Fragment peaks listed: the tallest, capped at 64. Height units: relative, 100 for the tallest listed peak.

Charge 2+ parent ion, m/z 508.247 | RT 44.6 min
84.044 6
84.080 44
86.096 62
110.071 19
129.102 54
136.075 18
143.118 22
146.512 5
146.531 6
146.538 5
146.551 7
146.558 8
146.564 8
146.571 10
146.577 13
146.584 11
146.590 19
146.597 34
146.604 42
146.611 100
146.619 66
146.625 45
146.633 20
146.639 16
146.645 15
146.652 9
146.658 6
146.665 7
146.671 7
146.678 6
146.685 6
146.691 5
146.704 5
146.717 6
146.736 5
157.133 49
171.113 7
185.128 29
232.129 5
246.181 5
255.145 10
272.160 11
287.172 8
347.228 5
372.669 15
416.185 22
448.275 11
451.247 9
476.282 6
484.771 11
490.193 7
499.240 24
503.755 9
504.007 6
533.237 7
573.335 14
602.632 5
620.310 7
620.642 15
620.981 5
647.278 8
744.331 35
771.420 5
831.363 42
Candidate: ALSPNYDHV (confidence 0.99)
Mods: none | Molecular formula: C45H66N12O15 | Calculated monoisotopic mass: 1014.4771 Da | Matched intensity: 32% | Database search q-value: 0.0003 | Species: Homo sapiens | Observed mass: 1014.479 Da | Order not shown by the fragments: A1-L2, Y6-D7, H8-V9
Explained peaks: [(255.145, "y2"), (533.237, "y4"), (647.278, "y5"), (744.331, "y6"), (372.669, "y6++"), (831.363, "y7"), (416.185, "y7++"), (185.128, "b2"), (272.160, "b3"), (157.133, "a2"), (499.240, "precursor-H2O++"), (490.193, "internal-PNYD"), (86.096, "Imm-L/I"), (110.071, "Imm-H"), (136.075, "Imm-Y")]

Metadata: The sample material stems from Homo sapiens. Was there a digestion step? No, the peptides were measured without protease treatment. Spectra were acquired by HCD fragmentation; the instrument was Orbitrap Fusion.